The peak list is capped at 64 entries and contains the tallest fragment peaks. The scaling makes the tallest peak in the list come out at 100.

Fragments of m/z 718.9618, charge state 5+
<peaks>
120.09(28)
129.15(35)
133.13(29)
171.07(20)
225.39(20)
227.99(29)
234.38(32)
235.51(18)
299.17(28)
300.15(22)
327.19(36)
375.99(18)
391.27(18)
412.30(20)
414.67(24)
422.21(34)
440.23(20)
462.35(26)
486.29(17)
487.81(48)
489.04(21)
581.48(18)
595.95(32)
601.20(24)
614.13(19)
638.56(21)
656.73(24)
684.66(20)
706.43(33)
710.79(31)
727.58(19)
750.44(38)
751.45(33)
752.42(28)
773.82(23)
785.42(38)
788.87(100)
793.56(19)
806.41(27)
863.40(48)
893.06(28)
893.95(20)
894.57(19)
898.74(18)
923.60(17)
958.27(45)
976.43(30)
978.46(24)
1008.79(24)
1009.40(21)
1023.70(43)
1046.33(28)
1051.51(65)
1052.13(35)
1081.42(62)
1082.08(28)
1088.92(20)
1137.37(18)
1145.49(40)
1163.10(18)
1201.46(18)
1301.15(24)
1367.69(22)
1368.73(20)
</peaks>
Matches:
1. IGLGVPEGGRDFAFGDAFPHEALMDQLGGVDFKK (fairly confident)
Molecular formula: C163H244N42O48S
Monoisotopic mass: 3589.7664 Da
Precursor error: +1.7 ppm
Intensity explained: 22%
Measured neutral mass: 3589.773 Da
Order not shown by the fragments: I1-G2, L3-V5, P6-D11, F12-F18, P19-L23, M24-Q26, G28-D31, F32-K34
Identified fragments:
<peaks>
120.09(28) immonium F
129.15(35) y1-H2O
133.13(29) ?
171.07(20) b2
225.39(20) ?
227.99(29) ?
234.38(32) ?
235.51(18) ?
299.17(28) ?
300.15(22) ?
327.19(36) ?
375.99(18) y7 2+
391.27(18) ?
412.30(20) a5
414.67(24) ?
422.21(34) y3
440.23(20) b5
462.35(26) ?
486.29(17) ?
487.81(48) ?
489.04(21) ?
581.48(18) ?
595.95(32) ?
601.20(24) ?
614.13(19) ?
638.56(21) ?
656.73(24) ?
684.66(20) ?
706.43(33) ?
710.79(31) ?
727.58(19) ?
750.44(38) y7
751.45(33) ?
752.42(28) ?
773.82(23) ?
785.42(38) b23 3+
788.87(100) ?
793.56(19) ?
806.41(27) ?
863.40(48) y8
893.06(28) y16 2+
893.95(20) ?
894.57(19) ?
898.74(18) ?
923.60(17) ?
958.27(45) ?
976.43(30) ?
978.46(24) ?
1008.79(24) ?
1009.40(21) ?
1023.70(43) ?
1046.33(28) ?
1051.51(65) b11
1052.13(35) ?
1081.42(62) ?
1082.08(28) ?
1088.92(20) ?
1137.37(18) ?
1145.49(40) ?
1163.10(18) ?
1201.46(18) ?
1301.15(24) ?
1367.69(22) ?
1368.73(20) ?
</peaks>

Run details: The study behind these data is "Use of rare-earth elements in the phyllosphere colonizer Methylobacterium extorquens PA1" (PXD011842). The sample analysed here came from Methylorubrum extorquens PA1. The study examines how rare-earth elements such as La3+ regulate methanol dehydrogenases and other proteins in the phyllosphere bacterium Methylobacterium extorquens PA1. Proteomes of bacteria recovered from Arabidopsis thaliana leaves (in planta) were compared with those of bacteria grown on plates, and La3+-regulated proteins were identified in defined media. Experimental condition: strain: PA1; material: bacterial cells. Enzyme used for proteolysis: trypsin. Recorded with HCD fragmentation (instrument: Orbitrap Fusion). Fragment tolerance: 0.5 m/z.